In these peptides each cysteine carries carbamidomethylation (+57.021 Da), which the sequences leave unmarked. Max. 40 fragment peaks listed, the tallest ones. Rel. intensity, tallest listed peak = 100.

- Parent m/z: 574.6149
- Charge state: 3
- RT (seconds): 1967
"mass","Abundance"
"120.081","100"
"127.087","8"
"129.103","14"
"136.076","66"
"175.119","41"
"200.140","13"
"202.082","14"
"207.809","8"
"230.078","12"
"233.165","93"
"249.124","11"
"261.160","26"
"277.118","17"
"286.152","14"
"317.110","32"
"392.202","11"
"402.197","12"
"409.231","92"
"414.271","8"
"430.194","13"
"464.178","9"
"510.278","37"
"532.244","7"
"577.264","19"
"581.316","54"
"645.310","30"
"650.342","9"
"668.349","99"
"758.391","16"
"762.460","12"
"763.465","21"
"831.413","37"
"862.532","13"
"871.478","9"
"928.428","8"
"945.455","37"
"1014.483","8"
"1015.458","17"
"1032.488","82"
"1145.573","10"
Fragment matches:
175.119: y1
1032.488: y9
1145.573: y10
261.160: b2
577.264: b5
1015.458: y9-NH3
233.165: a2
202.082: DN-CO internal
230.078: DN internal
317.110: SDN internal
430.194: SDNI internal
464.178: FSDN internal
120.081: imm. F
136.076: imm. Y
Interpretation: IFSDNIANYSATSYR (90%)
Modified residues: none | Formula: C76H112N20O26 | Theoretical neutral mass: 1720.8057 Da | Error: +10.0 ppm | Explained intensity: 47% | Bonds covered: 4 of 14 | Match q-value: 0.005 | Observed mass: 1720.823 Da

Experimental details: Species of origin: Burkholderia sp. H5.7(2011). Proteolysis was carried out with trypsin. Measured on Q Exactive.